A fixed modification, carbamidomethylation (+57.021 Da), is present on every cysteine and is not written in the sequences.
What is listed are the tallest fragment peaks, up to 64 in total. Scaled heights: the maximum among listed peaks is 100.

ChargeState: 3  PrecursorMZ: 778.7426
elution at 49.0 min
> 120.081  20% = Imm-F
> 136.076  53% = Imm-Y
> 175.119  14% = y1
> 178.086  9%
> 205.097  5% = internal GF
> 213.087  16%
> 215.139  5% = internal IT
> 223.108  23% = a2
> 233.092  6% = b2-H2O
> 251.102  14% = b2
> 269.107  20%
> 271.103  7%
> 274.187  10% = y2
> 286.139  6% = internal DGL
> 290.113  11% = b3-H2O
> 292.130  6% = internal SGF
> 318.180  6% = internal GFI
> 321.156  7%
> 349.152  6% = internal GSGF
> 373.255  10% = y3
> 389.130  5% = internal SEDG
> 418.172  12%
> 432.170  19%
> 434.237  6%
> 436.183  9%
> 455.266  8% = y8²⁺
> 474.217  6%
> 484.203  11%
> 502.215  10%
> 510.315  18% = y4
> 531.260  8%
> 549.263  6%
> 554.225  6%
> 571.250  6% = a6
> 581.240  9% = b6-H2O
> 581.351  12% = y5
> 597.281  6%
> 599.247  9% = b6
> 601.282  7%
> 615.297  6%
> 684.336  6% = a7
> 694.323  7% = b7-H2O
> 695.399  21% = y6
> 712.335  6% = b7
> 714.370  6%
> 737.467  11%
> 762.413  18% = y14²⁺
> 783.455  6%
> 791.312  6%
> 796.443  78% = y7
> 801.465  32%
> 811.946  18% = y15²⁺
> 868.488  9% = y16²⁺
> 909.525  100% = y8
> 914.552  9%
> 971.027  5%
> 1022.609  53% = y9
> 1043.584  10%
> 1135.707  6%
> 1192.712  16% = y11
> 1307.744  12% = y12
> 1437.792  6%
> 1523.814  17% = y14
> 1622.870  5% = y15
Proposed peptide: YSGSGFIVSEDGLIITNAHVVR
Conf.: 99%
Modifications: none | Monoisotopic mass: 2333.2016 Da | Matched intensity: 70% | Bonds covered: 15 of 21 | Protein's organism: Homo sapiens | Order not fixed by the main ion series: Y1-S2, G3-F6, S9-E10, G12-L13

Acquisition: Species: Homo sapiens. How were the ions fragmented? By HCD.